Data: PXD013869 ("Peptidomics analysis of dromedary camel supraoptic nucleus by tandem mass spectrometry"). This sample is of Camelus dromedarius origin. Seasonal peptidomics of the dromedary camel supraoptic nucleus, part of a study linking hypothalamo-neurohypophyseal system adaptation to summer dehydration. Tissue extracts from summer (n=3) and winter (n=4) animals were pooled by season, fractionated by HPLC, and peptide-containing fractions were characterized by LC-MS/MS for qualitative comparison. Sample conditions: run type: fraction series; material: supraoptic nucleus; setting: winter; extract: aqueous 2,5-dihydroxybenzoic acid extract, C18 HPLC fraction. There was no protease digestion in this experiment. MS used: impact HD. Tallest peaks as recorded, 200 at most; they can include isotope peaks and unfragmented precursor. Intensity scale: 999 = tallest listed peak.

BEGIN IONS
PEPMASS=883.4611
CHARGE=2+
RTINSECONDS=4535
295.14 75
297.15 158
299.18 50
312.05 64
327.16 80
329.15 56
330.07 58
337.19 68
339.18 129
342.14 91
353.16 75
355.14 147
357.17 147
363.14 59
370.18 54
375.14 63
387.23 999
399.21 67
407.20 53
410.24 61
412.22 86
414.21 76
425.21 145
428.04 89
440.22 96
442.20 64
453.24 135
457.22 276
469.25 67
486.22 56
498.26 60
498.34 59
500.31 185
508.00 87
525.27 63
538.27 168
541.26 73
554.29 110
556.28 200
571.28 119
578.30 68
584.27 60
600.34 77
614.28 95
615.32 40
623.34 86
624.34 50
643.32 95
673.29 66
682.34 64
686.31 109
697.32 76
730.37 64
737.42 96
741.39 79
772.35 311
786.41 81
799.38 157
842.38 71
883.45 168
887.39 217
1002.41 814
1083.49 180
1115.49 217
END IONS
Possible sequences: {"DALTKAADHLDDLPSAL": 0.90}
Theoretical neutral mass: 1764.8894 Da; Mass error: +10.3 ppm; Cleavages seen: 5 of 16; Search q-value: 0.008; Neutral mass: 1764.908 Da; Residues whose order the peaks leave open: D1-A6, A7-D8, H9-L10, P14-L17
Assignments: y4 (387.23), y5 (500.31), y7 (730.37), b6 (600.34), b8 (786.41)